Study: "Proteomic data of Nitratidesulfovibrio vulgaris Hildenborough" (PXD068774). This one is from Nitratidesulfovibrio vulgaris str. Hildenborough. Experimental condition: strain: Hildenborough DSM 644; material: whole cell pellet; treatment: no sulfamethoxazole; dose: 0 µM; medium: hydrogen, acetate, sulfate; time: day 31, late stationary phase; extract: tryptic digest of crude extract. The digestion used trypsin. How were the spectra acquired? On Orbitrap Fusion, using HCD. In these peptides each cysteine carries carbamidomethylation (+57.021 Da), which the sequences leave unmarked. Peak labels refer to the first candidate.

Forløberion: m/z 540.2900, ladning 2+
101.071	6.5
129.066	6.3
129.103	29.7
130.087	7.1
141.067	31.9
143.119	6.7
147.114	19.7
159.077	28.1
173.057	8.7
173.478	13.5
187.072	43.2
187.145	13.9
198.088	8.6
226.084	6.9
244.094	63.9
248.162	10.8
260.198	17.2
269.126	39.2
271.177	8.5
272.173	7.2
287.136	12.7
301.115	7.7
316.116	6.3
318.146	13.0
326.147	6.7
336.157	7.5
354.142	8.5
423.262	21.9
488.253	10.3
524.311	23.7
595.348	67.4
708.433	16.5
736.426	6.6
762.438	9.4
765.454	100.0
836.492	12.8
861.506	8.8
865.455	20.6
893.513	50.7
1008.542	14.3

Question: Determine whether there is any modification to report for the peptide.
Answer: No.

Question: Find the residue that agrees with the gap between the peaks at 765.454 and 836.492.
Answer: That is a gap of 71.038, so it matches alanine (A) (residue mass 71.037).

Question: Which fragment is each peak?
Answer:
int. GA-CO: 101.071
int. GA: 129.066
y1-H2O+: 129.103
y1-NH3+: 130.087
y1+: 147.114
a2+: 159.077
int. DG: 173.057
b2+: 187.072
b3-H2O+: 226.084
b3+: 244.094
y2+: 260.198
int. DGAG: 301.115
int. ATY-H2O: 318.146
int. ATY: 336.157
b5-H2O+: 354.142
y3+: 423.262
y4+: 524.311
y5+: 595.348
y6+: 708.433
y7+: 765.454
y8+: 836.492
y9+: 893.513
y10+: 1008.542

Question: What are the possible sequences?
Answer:
  ADGAGIATYLK - 0.99

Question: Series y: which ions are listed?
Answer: y1, y2, y3, y4, y5, y6, y7, y8, y9 and y10.

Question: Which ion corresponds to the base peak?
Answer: The ion y7+ accounts for m/z 765.454: the last 7 residues (GIATYLK), charge 1+.

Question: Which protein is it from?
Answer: Amino acid ABC transporter, periplasmic-binding protein (DVU_0712, Q72E67), residues 325 to 335.